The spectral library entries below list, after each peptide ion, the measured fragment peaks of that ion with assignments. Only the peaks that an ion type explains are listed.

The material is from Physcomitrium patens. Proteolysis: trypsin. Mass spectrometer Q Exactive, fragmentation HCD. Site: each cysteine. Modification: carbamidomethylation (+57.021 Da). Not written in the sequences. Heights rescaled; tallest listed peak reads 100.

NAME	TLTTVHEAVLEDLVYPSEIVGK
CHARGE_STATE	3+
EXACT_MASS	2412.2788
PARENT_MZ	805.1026
     Mass    I(rel) assignment
-----------------------------
  136.076        51    imm. Y
  187.144        50        a2
  204.135        19        y2
  215.138        46        b2
  245.075        13   int. ED
  303.203        17        y3
  314.134        24  int. PSE
  358.158        42  int. LED
  365.210        39      y7++
  399.225        17    b4-H2O
  416.287        14        y4
  427.220        30      b8++
  446.738        26      y8++
  526.291        15 int. PSEIV
  632.367        13        y6
  646.332        19 b12-H2O++
  655.335        41     b12++
  711.885        14     b13++
  729.414       100        y7
  853.440        38        b8
  892.478        96        y8
  952.520        60        b9
  991.547        51        y9
 1065.595        22       b10
 1309.670        64       b12
 1422.730        22       b13
How sure: near certain

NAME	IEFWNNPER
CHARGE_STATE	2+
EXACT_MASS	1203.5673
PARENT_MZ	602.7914
     Mass    I(rel) assignment
-----------------------------
  120.081        22    imm. F
  159.091        15    imm. W
  175.122        34        y1
  215.139       100        a2
  243.133        47        b2
  401.208        12        y3
  497.247         9    y4-H2O
  629.300        29        y5
  815.379        27        y6
  962.443        50        y7
 1091.479        16        y8
How sure: near certain

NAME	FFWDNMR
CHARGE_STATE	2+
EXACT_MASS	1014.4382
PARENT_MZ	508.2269
     Mass    I(rel) assignment
-----------------------------
  120.081       100    imm. F
  159.092        11    imm. W
  175.119         8        y1
  267.149        25        a2
  420.201        15        y3
  721.311        39        y5
How sure: very likely